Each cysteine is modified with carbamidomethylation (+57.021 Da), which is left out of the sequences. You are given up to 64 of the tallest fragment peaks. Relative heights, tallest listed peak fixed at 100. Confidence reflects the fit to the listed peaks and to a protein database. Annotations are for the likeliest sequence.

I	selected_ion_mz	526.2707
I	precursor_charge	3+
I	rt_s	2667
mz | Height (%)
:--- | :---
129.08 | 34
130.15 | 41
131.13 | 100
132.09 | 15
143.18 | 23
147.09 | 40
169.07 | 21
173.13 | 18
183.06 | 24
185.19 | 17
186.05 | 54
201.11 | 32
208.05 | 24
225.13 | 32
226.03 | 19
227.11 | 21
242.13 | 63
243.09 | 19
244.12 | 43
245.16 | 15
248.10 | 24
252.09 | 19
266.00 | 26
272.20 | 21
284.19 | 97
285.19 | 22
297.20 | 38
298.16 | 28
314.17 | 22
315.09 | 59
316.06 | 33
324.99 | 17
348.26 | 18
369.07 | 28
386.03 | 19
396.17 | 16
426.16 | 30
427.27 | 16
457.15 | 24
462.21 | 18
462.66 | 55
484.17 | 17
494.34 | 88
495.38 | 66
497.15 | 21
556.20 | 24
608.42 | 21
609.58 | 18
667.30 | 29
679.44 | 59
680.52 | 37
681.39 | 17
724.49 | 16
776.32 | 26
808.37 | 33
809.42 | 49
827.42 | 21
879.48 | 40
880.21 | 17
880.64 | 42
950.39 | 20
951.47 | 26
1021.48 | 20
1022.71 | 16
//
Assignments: 284.19 y2 | 494.34 y4 | 242.13 b2 | 679.44 y6 | 147.09 y1 | 879.48 y8 | 129.08 y1-H2O | 808.37 y7 | 225.13 b2-NH3 | 951.47 b10-H2O | 556.20 b5 | 608.42 y5 | 1021.48 y10 | 950.39 y9
Top candidate: LQANEAAAEANPIHK (confidence 99%)
Modifications: none; Chemical formula: C67H109N21O23; Mass error: -6.5 ppm; Share of listed intensity explained: 30%; Bond coverage: 10 of 14; Protein match: GrpE protein homolog (AB1Y20_021908, A0AB34JGC2); Position in protein: 160-174; Taxon: Prymnesium parvum; Stretches of unproven order: L1-Q2, A3-E5, P12-I13

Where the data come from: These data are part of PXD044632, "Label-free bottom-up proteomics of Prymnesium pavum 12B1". The sample originates from Prymnesium parvum. The sample: strain: 12B1; material: lyophilized cell pellet; extract: tryptic peptides (urea/SDS lysate). Enzymatic digestion was performed using trypsin. Measured on Orbitrap Fusion (HCD). Fragment m/z values are accurate only to about 0.5.